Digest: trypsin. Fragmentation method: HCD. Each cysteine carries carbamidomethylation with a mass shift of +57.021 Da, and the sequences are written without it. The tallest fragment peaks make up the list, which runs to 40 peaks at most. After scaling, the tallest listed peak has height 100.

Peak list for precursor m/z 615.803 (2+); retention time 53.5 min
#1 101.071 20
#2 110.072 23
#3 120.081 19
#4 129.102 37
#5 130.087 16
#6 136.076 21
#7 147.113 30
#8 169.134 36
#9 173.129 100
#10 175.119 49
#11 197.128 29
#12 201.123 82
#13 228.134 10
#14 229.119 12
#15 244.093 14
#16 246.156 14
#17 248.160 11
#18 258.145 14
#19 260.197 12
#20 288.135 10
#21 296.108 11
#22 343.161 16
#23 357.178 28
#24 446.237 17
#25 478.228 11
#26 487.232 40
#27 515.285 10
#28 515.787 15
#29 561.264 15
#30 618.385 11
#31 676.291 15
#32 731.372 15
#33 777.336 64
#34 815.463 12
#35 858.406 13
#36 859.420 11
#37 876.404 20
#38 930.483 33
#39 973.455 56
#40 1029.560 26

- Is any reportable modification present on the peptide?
  No, none to report.

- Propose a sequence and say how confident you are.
  1. SGLPVTDDSPSR	99%

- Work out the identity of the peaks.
  175.119: y1
258.145: b3
446.237: y4
478.228: y9-H2O++
487.232: y9++
561.264: y5
676.291: y6
777.336: y7
876.404: y8
973.455: y9

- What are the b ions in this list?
  b3.